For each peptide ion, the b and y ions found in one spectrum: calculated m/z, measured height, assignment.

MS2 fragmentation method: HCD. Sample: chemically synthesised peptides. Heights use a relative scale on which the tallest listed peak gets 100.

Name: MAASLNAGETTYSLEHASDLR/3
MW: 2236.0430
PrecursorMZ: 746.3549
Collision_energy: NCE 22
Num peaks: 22
203.085 35 b2
274.122 24 b3
288.203 30 y2
349.683 2 y6(2+)
361.154 11 b4
474.238 12 b5
588.281 6 b6
646.318 2 y11(2+)
659.318 9 b7
696.841 7 y12(2+)
698.358 6 y6
761.363 8 y13(2+)
789.873 65 y14(2+)
825.392 38 y15(2+)
874.401 7 b17(2+)
882.413 100 y16(2+)
938.955 37 y17(2+)
975.431 12 b19(2+)
982.471 55 y18(2+)
1017.990 70 y19(2+)
1027.517 3 y9
1053.509 18 y20(2+)

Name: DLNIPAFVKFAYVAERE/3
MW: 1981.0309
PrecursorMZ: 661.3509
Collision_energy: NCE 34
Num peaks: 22
148.060 12 y1
229.118 54 b2
304.162 6 y2
343.161 83 b3
433.204 4 y3
456.245 8 b4
504.241 25 y4
556.790 10 y9(2+)
603.310 18 y5
624.335 21 b6
679.859 11 y11(2+)
715.377 10 y12(2+)
763.904 100 y13(2+)
766.373 27 y6
771.404 48 b7
820.446 9 y14(2+)
837.410 35 y7
877.467 7 y15(2+)
984.479 60 y8
1112.573 43 y9
1211.642 15 y10
1358.710 4 y11

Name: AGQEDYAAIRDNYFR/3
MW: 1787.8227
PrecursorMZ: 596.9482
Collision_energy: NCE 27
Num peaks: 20
129.066 14 b2
175.119 2 y1
257.124 12 b3
322.187 1 y2
386.167 4 b4
435.714 6 y6(2+)
485.251 1 y3
492.257 8 y7(2+)
501.194 2 b5
527.775 24 y8(2+)
563.294 41 y9(2+)
599.294 4 y4
644.825 39 y10(2+)
664.257 1 b6
702.339 61 y11(2+)
714.321 1 y5
735.294 1 b7
766.860 100 y12(2+)
830.889 13 y13(2+)
859.400 19 y14(2+)

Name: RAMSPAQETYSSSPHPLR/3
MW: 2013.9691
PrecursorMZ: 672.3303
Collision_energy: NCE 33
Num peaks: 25
175.119 42 y1
261.661 10 y4(2+)
272.139 20 b5(2+)
307.658 18 b6(2+)
310.187 15 y5(2+)
359.186 9 b3
371.687 11 b7(2+)
385.256 61 y3
397.219 7 y7(2+)
436.208 22 b8(2+)
446.218 41 b4
486.732 11 b9(2+)
522.315 9 y4
614.308 69 b6
619.367 67 y5
706.399 25 y6
742.366 61 b7
793.432 47 y7
871.409 47 b8
880.464 100 y8
972.457 38 b9
1043.527 60 y9
1144.575 29 y10
1273.617 13 y11
1396.616 10 b13

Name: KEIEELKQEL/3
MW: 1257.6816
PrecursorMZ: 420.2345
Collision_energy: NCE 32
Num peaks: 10
132.102 100 y1
258.145 30 b2
371.229 43 b3
389.203 6 y3
500.271 44 b4
517.298 21 y4
564.301 9 b9(2+)
629.314 35 b5
742.398 42 b6
759.425 12 y6

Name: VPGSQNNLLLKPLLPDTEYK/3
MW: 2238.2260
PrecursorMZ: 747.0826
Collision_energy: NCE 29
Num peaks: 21
147.113 36 y1
197.128 13 b2
310.176 21 y2
341.182 6 b4
538.287 38 y9(2+)
540.266 14 y4
602.335 20 y10(2+)
752.346 51 y6
810.410 18 b8
850.491 13 b16(2+)
865.430 15 y7
923.495 23 b9
950.033 7 y16(2+)
965.536 9 b18(2+)
978.514 12 y8
993.549 13 y17(2+)
1022.060 32 y18(2+)
1036.579 29 b10
1070.586 27 y19(2+)
1075.567 100 y9
1203.662 10 y10

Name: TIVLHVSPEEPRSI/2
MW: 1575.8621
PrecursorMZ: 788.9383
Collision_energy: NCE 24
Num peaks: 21
110.071 6 imm H
215.139 15 b2
314.207 26 b3
427.292 10 b4
472.288 40 y4
507.267 5 y9(2+)
564.350 35 b5
575.796 45 y10(2+)
601.330 7 y5
632.338 29 y11(2+)
663.419 64 b6
681.872 31 y12(2+)
750.451 28 b7
827.426 35 y7
914.458 100 y8
976.546 3 b9
1013.526 53 y9
1105.589 20 b10
1150.585 37 y10
1263.669 8 y11
1362.738 4 y12

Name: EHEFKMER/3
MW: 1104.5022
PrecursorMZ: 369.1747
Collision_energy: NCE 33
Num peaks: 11
175.119 96 y1
267.109 32 b2
282.152 7 y4(2+)
304.162 44 y2
355.686 5 y5(2+)
396.151 19 b3
435.202 100 y3
488.737 2 y7(2+)
563.297 21 y4
710.365 8 y5
839.408 5 y6

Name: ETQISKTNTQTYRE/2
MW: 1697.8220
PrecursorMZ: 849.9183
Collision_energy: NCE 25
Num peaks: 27
231.098 3 b2
304.162 12 y2
359.156 88 b3
467.225 13 y3
472.240 38 b4
559.272 20 b5
568.273 22 y4
570.786 9 y9(2+)
614.302 23 y10(2+)
670.844 31 y11(2+)
687.367 8 b6
696.331 12 y5
734.873 55 y12(2+)
776.392 47 b13(2+)
785.397 97 y13(2+)
788.415 19 b7
797.379 20 y6
902.458 8 b8
911.422 38 y7
1003.505 4 b9
1012.469 87 y8
1131.564 6 b10
1140.564 39 y9
1227.596 100 y10
1232.612 2 b11
1340.680 22 y11
1395.675 2 b12

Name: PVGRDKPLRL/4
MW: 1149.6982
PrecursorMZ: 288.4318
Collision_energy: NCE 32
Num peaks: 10
249.674 11 y4(2+)
263.143 7 b5(2+)
288.203 100 y2
327.190 3 b6(2+)
401.287 45 y3
477.796 31 y8(2+)
498.340 44 y4
626.435 5 y5
653.373 3 b6
741.462 3 y6